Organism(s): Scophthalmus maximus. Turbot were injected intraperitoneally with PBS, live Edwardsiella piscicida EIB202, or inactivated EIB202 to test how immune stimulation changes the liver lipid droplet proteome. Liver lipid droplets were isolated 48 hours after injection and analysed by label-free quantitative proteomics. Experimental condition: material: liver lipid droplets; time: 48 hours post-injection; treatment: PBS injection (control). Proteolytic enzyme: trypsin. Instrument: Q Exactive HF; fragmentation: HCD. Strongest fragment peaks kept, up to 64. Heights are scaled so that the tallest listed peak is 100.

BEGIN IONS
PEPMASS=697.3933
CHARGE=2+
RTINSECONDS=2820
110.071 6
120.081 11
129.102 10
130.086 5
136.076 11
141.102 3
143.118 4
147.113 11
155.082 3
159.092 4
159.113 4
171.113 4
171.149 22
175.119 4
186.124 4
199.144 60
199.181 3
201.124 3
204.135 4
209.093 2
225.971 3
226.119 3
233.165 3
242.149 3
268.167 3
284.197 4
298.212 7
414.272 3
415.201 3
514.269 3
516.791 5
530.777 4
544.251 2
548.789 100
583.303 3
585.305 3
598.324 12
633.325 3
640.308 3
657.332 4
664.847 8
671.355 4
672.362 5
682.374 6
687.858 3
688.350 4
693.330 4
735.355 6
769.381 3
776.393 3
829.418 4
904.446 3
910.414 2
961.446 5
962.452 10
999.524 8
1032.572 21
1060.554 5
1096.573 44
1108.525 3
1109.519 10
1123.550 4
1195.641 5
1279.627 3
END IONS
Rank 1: VVVPGLM(ox)VATTYK
P(correct): 99%
Molecular formula: C64H108N14O18S
Calculated mass: 1392.7687 Da
Explained intensity: 68%
Cleavages seen: 7 of 12
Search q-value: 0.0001
Neutral mass: 1392.772 Da
Ion assignments:
- 129.10: y1-18
- 130.09: y1-17
- 136.08: immonium Y
- 143.12: internal GL-28
- 147.11: y1
- 155.08: internal PG
- 171.11: internal GL
- 171.15: a2
- 199.14: b2
- 268.17: internal PGL
- 298.21: b3
- 415.20: internal PGLM(ox)
- 514.27: internal PGLM(ox)V
- 516.79: y10-64^2
- 548.79: y10^2
- 583.30: y5
- 585.31: internal PGLM(ox)VA
- 598.32: y11^2
- 682.37: y6
- 829.42: y7
- 999.52: y9
- 1032.57: y10-64
- 1096.57: y10
- 1195.64: y11